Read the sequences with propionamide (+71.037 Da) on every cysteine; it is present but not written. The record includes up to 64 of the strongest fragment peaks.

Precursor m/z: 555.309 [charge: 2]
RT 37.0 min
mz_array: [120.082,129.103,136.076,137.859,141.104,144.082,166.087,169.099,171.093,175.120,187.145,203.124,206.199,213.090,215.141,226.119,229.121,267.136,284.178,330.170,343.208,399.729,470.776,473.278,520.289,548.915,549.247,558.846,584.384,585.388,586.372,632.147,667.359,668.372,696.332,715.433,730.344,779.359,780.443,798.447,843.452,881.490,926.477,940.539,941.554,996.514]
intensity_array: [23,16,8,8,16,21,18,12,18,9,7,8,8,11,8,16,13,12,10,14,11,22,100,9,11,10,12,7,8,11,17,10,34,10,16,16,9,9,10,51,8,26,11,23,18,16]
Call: IDTLFLMTR 0.99
PTMs: none | Molecular formula: C50H84N12O14S | Calculated monoisotopic mass: 1108.5951 Da | Cleavages seen: 6 of 8 | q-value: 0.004 | Observed mass: 1108.603 Da
Peaks accounted for: 120.082 imm(F); 175.120 y1; 229.121 b2; 330.170 b3; 520.289 y4; 667.359 y5; 780.443 y6; 881.490 y7; 996.514 y8

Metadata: Sample organism: Desulfofundulus sp. TPOSR. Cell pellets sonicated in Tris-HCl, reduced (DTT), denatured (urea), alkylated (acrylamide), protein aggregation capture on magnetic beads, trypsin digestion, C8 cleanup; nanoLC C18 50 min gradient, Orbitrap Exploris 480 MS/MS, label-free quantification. Sample details: strain: TPOSR (DSM 110707); genome: GCF_011393055.1; material: cells; treatment: lactate (20 mM) as electron donor; time: mid-exponential phase. Digestion of the proteins employed trypsin. Fragmentation was carried out by HCD, with Orbitrap Exploris 480 as the instrument.